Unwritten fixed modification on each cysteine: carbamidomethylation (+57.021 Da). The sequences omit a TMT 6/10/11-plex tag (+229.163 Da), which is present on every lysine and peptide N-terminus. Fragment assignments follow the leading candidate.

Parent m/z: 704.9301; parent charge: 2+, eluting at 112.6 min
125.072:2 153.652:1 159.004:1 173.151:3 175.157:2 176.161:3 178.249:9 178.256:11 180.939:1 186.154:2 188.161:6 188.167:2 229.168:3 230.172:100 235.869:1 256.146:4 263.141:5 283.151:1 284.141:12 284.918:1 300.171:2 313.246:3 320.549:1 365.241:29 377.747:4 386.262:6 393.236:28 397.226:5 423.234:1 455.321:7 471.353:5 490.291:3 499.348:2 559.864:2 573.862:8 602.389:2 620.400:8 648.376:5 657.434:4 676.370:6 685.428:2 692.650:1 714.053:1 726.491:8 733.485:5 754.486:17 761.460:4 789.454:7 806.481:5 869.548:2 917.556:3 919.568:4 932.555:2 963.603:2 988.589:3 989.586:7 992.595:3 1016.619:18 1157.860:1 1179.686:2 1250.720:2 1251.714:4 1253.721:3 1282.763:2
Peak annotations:
* 263.141 = y2
* 620.400 = y3
* 733.485 = y4
* 919.568 = y5
* 1016.619 = y6
* 393.236 = b1
* 490.291 = b2
* 676.370 = b3
* 789.454 = b4
* 573.862 = b5++
* 602.389 = y3-H2O
* 365.241 = a1
* 648.376 = a3
* 761.460 = a4
* 397.226 = int(PWL)
* 657.434 = int(WLK)
* 754.486 = int(PWLK)
* 230.172 = tag ion
Best match: YPWLKPF
Certainty: very high, 98%
Modifications: only the fixed ones; Molecular formula: C67[13C]8H107N11[15N]2O13; Theoretical neutral mass: 1407.8320 Da; Mass error: +9.7 ppm; Intensity explained: 63%; Cleavages seen: 5 of 6; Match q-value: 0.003; From protein: ABC transporter related (Dhaf_3252, B8G1L8); Neutral mass: 1407.846 Da; Specificity: one end was not made by the enzyme

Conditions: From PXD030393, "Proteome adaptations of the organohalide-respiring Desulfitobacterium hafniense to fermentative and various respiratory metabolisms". Sample origin: Desulfitobacterium hafniense DCB-2. Conditions of this sample: strain: DCB-2; material: cells; extract: OFF-Gel peptide fraction; fraction: 12. The peptides result from digestion with trypsin. Instrument: Orbitrap Fusion Lumos; fragmentation: HCD.